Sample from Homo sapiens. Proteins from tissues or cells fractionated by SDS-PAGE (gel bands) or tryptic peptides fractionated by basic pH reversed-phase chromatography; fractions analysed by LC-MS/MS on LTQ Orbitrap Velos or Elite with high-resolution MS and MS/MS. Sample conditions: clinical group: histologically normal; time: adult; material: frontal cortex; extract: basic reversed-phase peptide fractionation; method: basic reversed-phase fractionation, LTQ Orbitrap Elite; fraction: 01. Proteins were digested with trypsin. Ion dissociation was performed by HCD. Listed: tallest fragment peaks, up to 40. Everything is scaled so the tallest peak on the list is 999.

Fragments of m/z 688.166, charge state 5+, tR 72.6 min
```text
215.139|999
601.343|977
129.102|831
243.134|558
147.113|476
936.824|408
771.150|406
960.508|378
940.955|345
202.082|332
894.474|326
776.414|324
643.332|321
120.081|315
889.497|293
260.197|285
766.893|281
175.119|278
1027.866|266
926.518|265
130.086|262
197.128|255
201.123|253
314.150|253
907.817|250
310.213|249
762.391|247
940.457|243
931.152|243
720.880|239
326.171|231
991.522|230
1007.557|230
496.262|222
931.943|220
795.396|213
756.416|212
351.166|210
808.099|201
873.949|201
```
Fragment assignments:
y1-18: 129.102
y1-17: 130.086
y1: 147.113
int. IS: 201.123
int. SN: 202.082
a2: 215.139
b2: 243.134
y2: 260.197
y11^2+: 601.343
y7: 776.414
y21^3+: 808.099
y8: 889.497
y24^3+: 907.817
y25^3+: 936.824
y26^3+: 960.508
Assignment: ELISNASDALDKIRYESLTDPSKLDSGKELK via the M+1 peak 0.90
Modifications: none; Theoretical neutral mass: 3434.7781 Da; Matched intensity: 51%; Backbone bonds with an ion: 10 of 30; Order not shown by the fragments: E1-L2, I3-N5, D8-L10, D11-D20, P21-K23, D25-E29